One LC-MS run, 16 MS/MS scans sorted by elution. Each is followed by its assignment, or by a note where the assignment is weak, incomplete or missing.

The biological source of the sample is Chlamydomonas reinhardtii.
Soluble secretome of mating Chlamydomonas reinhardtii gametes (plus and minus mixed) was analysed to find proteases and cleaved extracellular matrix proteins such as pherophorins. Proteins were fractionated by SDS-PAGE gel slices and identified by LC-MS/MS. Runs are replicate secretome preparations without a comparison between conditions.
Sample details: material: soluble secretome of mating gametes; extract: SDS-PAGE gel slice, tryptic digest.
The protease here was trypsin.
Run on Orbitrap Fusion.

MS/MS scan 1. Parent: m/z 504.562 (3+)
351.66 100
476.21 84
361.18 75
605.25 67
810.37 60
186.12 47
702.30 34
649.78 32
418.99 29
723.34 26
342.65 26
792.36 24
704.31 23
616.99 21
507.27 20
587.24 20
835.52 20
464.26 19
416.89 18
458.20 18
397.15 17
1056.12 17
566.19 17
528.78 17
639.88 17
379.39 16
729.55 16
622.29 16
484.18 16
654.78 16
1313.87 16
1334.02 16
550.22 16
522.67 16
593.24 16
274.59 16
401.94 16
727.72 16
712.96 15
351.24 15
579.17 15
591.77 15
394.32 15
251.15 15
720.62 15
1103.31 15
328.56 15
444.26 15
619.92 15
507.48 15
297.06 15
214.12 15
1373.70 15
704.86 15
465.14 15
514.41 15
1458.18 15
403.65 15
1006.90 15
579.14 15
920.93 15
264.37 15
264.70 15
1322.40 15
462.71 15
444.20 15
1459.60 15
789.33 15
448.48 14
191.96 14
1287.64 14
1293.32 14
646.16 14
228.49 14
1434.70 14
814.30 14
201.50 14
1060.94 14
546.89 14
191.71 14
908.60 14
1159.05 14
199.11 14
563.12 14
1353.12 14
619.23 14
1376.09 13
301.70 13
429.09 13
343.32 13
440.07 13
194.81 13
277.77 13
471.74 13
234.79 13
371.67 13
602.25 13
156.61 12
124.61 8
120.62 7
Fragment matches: none
Proposed peptide: unknown

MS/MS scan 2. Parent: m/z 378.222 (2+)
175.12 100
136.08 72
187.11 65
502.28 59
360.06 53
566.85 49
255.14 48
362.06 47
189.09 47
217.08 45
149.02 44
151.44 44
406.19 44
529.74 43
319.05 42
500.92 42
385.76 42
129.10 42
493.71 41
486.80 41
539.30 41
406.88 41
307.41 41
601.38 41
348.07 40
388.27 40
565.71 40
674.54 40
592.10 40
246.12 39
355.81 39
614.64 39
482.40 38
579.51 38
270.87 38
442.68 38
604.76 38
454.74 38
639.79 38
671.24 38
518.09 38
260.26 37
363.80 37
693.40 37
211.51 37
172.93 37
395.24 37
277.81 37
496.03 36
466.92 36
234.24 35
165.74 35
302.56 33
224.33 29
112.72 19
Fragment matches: none
Proposed peptide: unknown

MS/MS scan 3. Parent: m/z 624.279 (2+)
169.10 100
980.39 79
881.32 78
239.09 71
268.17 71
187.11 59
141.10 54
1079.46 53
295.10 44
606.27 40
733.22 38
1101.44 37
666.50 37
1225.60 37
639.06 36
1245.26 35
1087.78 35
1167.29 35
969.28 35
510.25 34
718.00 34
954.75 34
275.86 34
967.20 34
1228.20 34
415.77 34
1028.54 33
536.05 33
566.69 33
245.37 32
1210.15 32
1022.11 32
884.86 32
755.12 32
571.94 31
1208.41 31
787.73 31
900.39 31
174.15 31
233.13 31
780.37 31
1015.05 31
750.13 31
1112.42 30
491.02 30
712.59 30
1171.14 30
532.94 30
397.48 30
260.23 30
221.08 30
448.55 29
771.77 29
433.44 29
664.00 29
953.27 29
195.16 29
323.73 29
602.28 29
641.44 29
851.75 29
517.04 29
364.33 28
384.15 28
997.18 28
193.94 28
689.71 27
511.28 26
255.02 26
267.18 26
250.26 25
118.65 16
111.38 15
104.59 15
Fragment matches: none
Proposed peptide: none found

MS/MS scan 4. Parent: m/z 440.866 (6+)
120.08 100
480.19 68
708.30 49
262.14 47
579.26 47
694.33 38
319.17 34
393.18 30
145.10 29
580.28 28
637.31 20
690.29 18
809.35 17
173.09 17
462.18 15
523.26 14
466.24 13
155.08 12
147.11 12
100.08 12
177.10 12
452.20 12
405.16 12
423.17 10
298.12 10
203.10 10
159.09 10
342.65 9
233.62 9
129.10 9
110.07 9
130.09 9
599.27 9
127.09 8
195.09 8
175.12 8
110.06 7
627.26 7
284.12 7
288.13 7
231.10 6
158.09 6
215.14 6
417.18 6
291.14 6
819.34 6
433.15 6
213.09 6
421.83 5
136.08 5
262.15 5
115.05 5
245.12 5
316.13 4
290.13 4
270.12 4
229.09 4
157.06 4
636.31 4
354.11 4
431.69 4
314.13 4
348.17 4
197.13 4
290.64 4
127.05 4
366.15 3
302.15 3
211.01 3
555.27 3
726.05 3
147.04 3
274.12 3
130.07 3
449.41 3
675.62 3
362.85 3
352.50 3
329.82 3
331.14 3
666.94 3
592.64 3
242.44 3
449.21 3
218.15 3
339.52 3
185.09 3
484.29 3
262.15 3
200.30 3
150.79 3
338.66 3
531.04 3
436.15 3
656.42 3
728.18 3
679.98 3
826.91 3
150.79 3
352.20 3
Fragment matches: none
Proposed peptide: no reliable match

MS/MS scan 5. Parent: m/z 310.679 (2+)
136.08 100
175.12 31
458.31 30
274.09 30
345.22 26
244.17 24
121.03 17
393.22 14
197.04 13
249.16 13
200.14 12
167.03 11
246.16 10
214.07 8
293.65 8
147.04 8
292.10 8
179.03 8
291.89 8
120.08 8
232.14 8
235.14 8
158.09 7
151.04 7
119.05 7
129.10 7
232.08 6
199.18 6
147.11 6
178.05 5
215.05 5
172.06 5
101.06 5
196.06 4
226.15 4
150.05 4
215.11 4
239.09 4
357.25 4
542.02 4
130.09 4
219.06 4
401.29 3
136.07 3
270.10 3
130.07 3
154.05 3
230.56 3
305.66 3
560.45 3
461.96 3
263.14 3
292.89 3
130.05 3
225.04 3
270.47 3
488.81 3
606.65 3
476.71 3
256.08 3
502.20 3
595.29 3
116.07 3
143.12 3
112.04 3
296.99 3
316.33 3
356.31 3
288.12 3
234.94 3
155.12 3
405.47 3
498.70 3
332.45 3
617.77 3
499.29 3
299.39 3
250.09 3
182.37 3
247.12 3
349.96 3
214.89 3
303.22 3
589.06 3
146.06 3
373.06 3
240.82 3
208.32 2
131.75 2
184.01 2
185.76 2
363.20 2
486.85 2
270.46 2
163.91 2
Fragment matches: none
Proposed peptide: no peptide assigned

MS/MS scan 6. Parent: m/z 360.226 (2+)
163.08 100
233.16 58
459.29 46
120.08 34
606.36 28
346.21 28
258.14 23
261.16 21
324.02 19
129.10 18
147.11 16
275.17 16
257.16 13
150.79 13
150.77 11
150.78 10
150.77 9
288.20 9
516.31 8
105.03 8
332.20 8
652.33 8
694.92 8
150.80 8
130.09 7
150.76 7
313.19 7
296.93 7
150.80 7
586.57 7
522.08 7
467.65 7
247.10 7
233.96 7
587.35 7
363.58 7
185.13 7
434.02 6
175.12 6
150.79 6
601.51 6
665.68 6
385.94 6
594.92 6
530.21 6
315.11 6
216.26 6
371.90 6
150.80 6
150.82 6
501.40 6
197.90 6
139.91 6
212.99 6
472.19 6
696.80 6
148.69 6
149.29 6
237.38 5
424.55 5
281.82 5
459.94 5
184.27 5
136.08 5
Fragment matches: none
Proposed peptide: unassigned

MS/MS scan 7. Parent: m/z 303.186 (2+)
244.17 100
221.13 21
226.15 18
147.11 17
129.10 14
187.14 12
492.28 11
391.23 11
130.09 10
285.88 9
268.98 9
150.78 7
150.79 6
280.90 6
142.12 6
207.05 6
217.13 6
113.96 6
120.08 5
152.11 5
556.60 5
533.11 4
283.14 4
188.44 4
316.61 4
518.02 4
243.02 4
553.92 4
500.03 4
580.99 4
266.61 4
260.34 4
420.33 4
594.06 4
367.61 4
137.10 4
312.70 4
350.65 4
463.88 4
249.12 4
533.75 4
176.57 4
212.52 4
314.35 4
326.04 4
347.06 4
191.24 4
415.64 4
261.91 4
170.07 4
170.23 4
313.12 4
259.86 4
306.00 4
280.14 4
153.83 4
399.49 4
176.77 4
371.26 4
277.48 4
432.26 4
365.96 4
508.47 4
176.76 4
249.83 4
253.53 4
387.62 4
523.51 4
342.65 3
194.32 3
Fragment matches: none
Proposed peptide: no reliable match

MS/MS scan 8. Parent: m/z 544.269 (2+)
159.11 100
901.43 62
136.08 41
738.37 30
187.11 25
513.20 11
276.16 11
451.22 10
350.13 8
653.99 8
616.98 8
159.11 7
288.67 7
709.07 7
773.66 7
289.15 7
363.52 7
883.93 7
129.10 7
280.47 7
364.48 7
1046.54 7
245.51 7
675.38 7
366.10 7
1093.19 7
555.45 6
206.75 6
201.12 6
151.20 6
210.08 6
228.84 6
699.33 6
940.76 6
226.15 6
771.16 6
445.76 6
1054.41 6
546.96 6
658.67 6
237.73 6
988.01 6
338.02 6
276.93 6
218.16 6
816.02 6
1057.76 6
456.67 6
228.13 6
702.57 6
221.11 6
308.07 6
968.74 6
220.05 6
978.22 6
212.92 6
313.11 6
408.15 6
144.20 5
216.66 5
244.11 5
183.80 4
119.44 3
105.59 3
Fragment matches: a2 (159.11), y7 (901.43), Imm-Y (136.08), y6 (738.37), b2 (187.11), int(YGYE) (513.20), y2 (276.16), y7²⁺ (451.22), int(GYE) (350.13), y1-H2O (129.10)
Proposed peptide: SVYGYEIEK 0.25

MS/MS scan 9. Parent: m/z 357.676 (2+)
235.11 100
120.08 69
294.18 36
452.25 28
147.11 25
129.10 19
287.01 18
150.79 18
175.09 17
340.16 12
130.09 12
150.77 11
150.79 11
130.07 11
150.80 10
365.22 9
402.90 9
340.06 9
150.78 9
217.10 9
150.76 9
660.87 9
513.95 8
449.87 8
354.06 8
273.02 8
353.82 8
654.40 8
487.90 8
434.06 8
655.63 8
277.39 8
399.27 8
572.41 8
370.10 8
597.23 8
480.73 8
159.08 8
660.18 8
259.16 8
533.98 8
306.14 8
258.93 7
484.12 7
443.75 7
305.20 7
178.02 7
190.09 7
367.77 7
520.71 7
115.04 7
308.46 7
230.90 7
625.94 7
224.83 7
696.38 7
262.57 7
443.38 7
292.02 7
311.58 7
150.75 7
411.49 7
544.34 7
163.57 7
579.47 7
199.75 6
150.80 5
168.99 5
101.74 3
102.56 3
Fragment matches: none
Proposed peptide: none found

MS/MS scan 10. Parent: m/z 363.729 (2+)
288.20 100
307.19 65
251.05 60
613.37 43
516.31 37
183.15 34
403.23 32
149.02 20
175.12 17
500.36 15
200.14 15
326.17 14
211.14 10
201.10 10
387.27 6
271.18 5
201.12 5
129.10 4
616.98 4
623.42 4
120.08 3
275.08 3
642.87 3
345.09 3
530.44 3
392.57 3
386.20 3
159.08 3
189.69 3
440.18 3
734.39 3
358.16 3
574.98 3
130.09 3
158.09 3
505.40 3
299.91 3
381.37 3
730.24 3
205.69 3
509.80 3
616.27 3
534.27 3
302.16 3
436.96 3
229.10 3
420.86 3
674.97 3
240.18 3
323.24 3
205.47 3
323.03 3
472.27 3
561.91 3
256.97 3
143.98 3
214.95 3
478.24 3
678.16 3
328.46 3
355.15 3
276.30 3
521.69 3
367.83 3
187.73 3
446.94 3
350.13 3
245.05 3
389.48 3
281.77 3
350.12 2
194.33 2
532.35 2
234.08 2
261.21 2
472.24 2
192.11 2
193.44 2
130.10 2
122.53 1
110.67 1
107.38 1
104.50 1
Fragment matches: none
Proposed peptide: no confident match

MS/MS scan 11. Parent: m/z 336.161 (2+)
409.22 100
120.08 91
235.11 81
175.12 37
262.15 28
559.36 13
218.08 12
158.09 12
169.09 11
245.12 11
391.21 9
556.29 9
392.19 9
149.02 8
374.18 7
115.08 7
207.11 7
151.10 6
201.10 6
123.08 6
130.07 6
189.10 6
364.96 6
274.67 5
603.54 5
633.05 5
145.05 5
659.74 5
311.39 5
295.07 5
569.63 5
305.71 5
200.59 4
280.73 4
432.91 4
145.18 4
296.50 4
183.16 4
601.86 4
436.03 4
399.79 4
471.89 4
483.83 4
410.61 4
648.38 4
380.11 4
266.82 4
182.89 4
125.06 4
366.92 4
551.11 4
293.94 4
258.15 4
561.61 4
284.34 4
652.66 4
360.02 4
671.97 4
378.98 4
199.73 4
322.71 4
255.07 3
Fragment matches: none
Proposed peptide: none found

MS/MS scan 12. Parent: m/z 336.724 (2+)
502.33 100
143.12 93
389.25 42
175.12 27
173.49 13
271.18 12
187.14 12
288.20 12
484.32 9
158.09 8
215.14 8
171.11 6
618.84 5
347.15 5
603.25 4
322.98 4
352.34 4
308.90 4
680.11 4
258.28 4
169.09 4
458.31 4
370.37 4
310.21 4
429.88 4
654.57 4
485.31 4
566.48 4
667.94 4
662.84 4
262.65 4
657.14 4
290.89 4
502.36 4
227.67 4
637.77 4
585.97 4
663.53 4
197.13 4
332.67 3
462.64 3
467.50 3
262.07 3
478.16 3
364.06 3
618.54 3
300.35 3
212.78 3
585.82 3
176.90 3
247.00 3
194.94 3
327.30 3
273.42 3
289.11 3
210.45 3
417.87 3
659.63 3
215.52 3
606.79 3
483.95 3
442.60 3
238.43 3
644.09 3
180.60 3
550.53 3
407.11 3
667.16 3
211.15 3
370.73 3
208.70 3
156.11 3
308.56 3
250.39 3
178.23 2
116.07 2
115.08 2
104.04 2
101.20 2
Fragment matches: none
Proposed peptide: none found

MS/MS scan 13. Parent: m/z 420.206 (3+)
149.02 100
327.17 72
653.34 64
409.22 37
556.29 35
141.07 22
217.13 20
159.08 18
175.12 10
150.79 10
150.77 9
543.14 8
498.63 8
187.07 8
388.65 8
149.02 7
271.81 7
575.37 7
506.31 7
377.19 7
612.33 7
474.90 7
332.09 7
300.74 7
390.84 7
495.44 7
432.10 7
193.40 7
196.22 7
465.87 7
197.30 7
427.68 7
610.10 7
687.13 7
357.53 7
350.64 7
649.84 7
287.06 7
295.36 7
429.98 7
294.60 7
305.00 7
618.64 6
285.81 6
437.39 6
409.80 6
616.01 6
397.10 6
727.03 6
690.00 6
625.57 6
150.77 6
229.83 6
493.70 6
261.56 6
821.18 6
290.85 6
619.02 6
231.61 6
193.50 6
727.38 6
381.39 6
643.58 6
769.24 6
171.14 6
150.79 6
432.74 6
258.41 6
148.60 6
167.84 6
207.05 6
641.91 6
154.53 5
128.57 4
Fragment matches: none
Proposed peptide: unknown

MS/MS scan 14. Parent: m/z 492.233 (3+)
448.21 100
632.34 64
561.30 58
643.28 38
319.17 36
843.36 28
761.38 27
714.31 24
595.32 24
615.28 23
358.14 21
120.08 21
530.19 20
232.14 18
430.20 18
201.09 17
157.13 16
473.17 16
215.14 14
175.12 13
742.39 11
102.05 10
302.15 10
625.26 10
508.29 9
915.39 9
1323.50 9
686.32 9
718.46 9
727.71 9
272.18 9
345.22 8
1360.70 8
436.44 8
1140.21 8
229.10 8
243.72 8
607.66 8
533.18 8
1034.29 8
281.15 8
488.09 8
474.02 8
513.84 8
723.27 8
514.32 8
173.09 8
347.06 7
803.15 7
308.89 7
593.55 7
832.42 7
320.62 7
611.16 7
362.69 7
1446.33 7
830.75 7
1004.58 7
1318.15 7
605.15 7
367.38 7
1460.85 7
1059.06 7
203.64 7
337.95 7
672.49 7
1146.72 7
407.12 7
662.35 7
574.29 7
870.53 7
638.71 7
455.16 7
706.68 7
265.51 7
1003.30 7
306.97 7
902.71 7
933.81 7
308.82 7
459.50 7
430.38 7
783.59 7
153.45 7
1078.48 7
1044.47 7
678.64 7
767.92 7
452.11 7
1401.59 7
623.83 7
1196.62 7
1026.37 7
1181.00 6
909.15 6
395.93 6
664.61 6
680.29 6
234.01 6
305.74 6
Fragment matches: none
Proposed peptide: no confident match

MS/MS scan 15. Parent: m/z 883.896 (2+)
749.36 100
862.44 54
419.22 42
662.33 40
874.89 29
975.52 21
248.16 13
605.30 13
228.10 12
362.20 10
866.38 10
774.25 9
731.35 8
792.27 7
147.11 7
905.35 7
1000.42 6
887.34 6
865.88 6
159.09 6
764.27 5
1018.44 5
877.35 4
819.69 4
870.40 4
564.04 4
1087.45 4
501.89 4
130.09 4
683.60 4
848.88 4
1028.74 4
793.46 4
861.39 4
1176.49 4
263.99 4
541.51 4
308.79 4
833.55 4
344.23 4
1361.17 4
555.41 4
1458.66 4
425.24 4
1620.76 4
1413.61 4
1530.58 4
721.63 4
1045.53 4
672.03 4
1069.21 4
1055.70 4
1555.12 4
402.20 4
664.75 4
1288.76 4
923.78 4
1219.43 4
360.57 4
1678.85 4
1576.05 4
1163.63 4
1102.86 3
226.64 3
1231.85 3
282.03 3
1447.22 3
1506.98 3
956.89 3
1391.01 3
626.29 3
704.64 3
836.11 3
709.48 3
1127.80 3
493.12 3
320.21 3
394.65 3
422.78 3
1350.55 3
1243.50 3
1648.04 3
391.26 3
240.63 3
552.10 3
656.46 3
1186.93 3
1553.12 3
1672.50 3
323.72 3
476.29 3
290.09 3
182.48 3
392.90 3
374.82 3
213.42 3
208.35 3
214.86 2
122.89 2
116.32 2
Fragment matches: none
Proposed peptide: unassigned

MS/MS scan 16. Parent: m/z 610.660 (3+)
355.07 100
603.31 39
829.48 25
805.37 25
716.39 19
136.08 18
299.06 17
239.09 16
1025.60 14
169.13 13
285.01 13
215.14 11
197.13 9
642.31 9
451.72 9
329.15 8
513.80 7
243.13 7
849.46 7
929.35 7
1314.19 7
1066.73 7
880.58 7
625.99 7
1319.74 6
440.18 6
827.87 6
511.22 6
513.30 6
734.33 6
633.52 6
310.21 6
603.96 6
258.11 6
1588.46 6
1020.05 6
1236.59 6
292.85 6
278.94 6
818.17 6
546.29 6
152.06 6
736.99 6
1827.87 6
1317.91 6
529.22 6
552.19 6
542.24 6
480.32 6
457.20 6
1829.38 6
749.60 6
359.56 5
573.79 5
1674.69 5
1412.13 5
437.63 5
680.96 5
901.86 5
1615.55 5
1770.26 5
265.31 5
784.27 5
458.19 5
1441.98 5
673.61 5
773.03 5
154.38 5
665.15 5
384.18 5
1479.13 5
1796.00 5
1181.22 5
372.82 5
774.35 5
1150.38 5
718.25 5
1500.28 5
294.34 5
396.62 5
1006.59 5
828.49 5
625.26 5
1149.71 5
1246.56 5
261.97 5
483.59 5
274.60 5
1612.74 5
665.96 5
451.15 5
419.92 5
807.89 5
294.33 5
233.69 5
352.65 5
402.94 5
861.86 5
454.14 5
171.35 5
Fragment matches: none
Proposed peptide: no peptide assigned